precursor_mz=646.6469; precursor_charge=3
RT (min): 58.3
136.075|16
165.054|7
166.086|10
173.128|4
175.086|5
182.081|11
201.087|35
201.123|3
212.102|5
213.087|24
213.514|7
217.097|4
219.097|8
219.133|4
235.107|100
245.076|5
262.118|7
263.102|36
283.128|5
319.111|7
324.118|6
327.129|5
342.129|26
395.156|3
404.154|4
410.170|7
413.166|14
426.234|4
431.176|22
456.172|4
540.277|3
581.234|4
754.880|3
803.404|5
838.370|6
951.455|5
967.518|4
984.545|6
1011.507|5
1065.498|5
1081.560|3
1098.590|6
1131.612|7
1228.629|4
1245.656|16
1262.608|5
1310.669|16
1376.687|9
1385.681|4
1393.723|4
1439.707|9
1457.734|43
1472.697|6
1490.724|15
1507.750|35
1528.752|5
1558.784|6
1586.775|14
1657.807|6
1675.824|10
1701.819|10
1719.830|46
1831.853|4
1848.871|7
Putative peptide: DFFNGKELNKSINPDEA 0.99
Calculated mass: 1936.9167 Da | Error: +1.1 ppm | Share of listed intensity explained: 66% | Bond coverage: 9 of 16 | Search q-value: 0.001 | Observed mass: 1936.919 Da | Residues the ladder does not order: D1-F2, N4-G5, K6-E7, K10-N13, P14-D15
Interpreted peaks: 235.107 a2, 1719.830 b15, 263.102 b2, 201.087 y2-H2O, 1507.750 b13, 342.129 internal-PDE, 213.087 internal-PD, 431.176 y4, 1490.724 b13-NH3, 413.166 y4-H2O, 1701.819 b15-H2O, 1675.824 y15, 1376.687 b12-NH3, 219.097 y2, 1848.871 b16, 410.170 b3, 262.118 internal-FN, 838.370 b7, 324.118 internal-PDE-H2O, 1657.807 y15-H2O, 212.102 internal-NP, 1262.608 b11-H2O, 1528.752 y14, 1065.498 b9, 951.455 b8, 245.076 internal-DE, 327.129 internal-NPD, 456.172 internal-NPDE, 1831.853 b16-NH3, 581.234 b5, 173.128 internal-SI-CO, 201.123 internal-SI

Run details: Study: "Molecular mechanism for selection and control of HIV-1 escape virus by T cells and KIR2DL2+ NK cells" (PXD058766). Species in the dataset: Homo sapiens and Human immunodeficiency virus 1. The sample: strain: CD4.221-C*12:02; material: B lymphoblastoid cells; treatment: HIV-1 NL4-3 infection; genotype: virus wild type; time: 3 days post infection; extract: HLA class I peptides (W6/32 immunoprecipitation); fraction: odd fraction pool. Digestion enzyme: none used. Which instrument? Q Exactive HF.